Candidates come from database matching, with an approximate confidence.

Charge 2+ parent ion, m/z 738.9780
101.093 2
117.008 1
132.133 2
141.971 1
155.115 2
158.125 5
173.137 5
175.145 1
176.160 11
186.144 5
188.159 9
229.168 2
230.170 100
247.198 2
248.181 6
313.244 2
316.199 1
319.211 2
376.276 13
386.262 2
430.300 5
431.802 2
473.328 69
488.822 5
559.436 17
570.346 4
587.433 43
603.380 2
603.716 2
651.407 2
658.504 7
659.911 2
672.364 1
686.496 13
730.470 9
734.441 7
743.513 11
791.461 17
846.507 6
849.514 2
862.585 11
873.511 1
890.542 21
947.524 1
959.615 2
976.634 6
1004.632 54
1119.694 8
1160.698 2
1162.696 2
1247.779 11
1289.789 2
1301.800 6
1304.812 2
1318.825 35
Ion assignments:
| m/z | ion |
|---|---|
| 230.170 | tag ion |
| 376.276 | y1 |
| 473.328 | y2 |
| 559.436 | a1 |
| 570.346 | y3-NH3 |
| 587.433 | b1 |
| 658.504 | a2 |
| 686.496 | b2 |
| 730.470 | parent-NH3++ |
| 734.441 | y4 |
| 743.513 | b3 |
| 791.461 | y5 |
| 873.511 | y6-NH3 |
| 976.634 | a5 |
| 1004.632 | b5 |
Match: (tmt)-K(tmt)VGFNPK(tmt)
Estimated probability: 0.95
Calculated monoisotopic mass: 1475.9433 Da
Matched intensity: 66%
Species: Homo sapiens
Neutral mass: 1475.941 Da

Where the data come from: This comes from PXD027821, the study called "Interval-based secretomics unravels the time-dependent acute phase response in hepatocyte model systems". The specimen is from Homo sapiens. Sample details: material: secretome (cell culture supernatant). The proteins were cleaved with trypsin. Spectra from Q Exactive.